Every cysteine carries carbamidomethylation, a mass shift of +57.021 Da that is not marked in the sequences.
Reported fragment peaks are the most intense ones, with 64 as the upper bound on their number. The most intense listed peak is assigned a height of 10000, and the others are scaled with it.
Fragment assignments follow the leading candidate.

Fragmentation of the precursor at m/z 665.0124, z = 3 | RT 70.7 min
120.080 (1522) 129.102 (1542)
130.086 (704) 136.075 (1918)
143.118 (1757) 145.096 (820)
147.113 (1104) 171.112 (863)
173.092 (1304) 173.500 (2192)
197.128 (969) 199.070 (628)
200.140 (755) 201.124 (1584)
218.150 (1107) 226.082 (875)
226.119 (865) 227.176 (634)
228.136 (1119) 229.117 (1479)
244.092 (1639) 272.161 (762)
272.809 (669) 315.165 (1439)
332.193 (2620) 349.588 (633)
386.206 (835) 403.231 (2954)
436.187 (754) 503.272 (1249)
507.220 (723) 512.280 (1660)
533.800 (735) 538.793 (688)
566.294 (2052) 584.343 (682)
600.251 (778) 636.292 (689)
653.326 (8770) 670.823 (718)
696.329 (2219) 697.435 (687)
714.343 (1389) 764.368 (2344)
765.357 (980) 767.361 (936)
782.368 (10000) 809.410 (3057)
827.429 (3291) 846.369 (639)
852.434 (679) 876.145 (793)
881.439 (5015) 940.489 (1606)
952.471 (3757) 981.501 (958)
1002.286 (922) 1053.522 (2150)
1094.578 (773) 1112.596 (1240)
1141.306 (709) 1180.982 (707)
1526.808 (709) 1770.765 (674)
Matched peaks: 147.113 (y1 +K) | 218.150 (y2 +A) | 332.193 (y3 +N) | 403.231 (y4 +A) | 566.294 (y5 +Y) | 653.326 (y6 +S) | 782.368 (y7 +E) | 881.439 (y8 +V) | 952.471 (y9 +A) | 1053.522 (y10 +T) | 244.092 (b2 +EN) | 714.343 (b6) | 827.429 (b7 +L) | 1112.596 (b10 +LTA) | 129.102 (y1-H2O) | 130.086 (y1-NH3) | 200.140 (y2-H2O) | 201.124 (y2-NH3) | 315.165 (y3-NH3) | 386.206 (y4-NH3) | 226.082 (b2-H2O) | 696.329 (b6-H2O) | 809.410 (b7-H2O) | 512.280 (b9-H2O++) | 1094.578 (b10-H2O) | 143.118 (AV-CO internal) | 145.096 (TA-CO internal) | 171.112 (AV internal) | 173.092 (TA internal) | 227.176 (LL internal) | 228.136 (NL internal) | 229.117 (DL internal) | 272.161 (TAV internal) | 436.187 (SYAN internal) | 136.075 (Imm-Y)
Peptide: ENLNKDLLTAVESYANAK (confident, 99%)
Mods: none; Elemental formula: C86H141N23O31; Theoretical neutral mass: 1992.0164 Da; Mass error: -0.5 ppm; Matched intensity: 73%; Cleavages seen: 13 of 17; Protein: Kynurenine 3-monooxygenase (Kmo, Q91WN4); Species: Mus musculus; Observed mass: 1992.015 Da; Residues the ladder does not order: E1-N2, L3-D6

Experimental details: The analysed material came from Mus musculus. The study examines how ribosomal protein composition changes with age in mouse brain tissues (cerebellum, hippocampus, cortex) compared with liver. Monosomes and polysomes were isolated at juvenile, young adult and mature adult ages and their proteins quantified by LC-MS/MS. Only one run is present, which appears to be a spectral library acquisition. Conditions of this sample: strain: CD-1 IGS. Enzymatic digestion was performed using trypsin. Measured on Orbitrap Fusion.